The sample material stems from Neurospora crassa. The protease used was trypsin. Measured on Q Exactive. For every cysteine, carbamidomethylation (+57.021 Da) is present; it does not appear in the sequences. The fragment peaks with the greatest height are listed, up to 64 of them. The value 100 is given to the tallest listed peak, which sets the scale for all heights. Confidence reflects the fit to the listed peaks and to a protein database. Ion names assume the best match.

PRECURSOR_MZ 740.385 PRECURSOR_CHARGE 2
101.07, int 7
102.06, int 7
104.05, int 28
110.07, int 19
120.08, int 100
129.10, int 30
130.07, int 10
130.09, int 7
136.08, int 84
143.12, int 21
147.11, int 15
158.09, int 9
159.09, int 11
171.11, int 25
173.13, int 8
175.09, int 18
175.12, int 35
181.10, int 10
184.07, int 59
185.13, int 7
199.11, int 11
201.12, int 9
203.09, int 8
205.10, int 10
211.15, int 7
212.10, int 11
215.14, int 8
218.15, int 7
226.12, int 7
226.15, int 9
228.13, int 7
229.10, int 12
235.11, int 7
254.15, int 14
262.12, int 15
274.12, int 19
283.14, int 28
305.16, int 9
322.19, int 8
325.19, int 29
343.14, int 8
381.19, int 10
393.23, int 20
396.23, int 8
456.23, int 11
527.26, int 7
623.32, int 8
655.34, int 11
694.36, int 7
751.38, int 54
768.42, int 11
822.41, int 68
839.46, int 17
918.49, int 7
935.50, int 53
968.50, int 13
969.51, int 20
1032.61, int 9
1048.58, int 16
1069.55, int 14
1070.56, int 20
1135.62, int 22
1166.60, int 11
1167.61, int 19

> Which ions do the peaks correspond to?
y(1) at 175.12; y(2) at 322.19; y(3) at 393.23; y(5) at 623.32; y(6) at 694.36; y(7) at 751.38; y(8) at 822.41; y(9) at 935.50; y(10) at 1048.58; y(11) at 1135.62; b(3) at 274.12; y(1)-NH3 at 158.09; y(2)-NH3 at 305.16; b(6)-H2O at 527.26; int(SL-CO) at 173.13; int(IA) at 185.13; int(SL) at 201.12; int(AM) at 203.09; immonium E at 102.06; immonium M at 104.05; immonium F at 120.08

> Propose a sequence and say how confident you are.
AAMASLIAGATEAFR
Conf.: 0.99
Other candidates: none found